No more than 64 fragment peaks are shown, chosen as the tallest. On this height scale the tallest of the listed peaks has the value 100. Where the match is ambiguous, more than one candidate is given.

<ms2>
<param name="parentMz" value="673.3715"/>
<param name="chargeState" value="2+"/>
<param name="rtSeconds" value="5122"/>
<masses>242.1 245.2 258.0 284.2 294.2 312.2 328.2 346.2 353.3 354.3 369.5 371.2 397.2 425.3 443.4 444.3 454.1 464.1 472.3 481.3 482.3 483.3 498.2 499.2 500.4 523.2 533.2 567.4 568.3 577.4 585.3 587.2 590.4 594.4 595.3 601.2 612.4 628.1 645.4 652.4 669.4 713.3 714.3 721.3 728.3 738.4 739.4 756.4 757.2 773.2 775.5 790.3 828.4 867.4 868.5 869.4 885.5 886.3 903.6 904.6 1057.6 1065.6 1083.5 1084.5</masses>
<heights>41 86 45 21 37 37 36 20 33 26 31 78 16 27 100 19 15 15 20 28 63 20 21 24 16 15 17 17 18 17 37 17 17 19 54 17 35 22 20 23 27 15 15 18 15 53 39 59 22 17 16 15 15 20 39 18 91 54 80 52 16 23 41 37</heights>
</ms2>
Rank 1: QELQLGSFPTIL [99%]
Modifications: none
Molecular formula: C62H100N14O19
Intensity explained: 55%
Bonds covered: 9 of 11
Stretches of unproven order: Q1-E2
Fragment assignments:
ion	m/z
y2	245.2
b2	258.0
y3	346.2
b3-H2O	353.3
b3	371.2
y4-H2O	425.3
y4	443.4
y4 13C	444.3
b4-H2O	481.3
b4-NH3	482.3
b4-NH3 13C	483.3
b4	499.2
y5	590.4
b5-H2O	594.4
b5-NH3	595.3
b5	612.4
b6-NH3	652.4
b6	669.4
b7-H2O	738.4
b7	756.4
b8-H2O	885.5
b8-H2O 13C	886.3
b8	903.6
b8 13C	904.6

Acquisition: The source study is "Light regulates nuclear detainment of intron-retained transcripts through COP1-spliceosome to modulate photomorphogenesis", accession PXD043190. Origin (species): Arabidopsis thaliana. The sample: genotype: DCS6 overexpression (YFP tag); treatment: immunoprecipitation bait DCS6 (YFP tag). Proteolysis: trypsin. Acquisition: HCD on Orbitrap Fusion. MS2 resolution: low (0.5 m/z tolerance).